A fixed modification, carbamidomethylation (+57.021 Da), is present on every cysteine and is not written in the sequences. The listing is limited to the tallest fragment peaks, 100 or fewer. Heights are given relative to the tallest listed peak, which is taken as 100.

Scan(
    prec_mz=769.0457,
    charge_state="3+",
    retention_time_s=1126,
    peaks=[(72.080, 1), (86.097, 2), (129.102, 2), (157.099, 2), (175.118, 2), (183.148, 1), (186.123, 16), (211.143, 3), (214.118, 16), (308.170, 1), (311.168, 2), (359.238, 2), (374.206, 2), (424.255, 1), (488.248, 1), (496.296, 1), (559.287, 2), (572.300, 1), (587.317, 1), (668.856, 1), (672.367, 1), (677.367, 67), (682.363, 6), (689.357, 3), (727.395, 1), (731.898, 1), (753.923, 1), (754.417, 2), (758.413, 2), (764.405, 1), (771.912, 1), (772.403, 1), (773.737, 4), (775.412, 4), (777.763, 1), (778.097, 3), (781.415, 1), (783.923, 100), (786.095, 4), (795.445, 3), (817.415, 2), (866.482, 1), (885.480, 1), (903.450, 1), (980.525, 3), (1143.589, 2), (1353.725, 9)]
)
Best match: GVNTEYFQHAVEIQGEVQTR, 60%; else something unlisted, 40%
Identified fragments: 72.080 = V immonium | 86.097 = L/I immonium | 129.102 = a2 | 157.099 = b2 | 175.118 = y1 | 689.357 = y6 | 817.415 = y7

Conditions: Proteins were digested with trypsin. The fragments were produced by CID.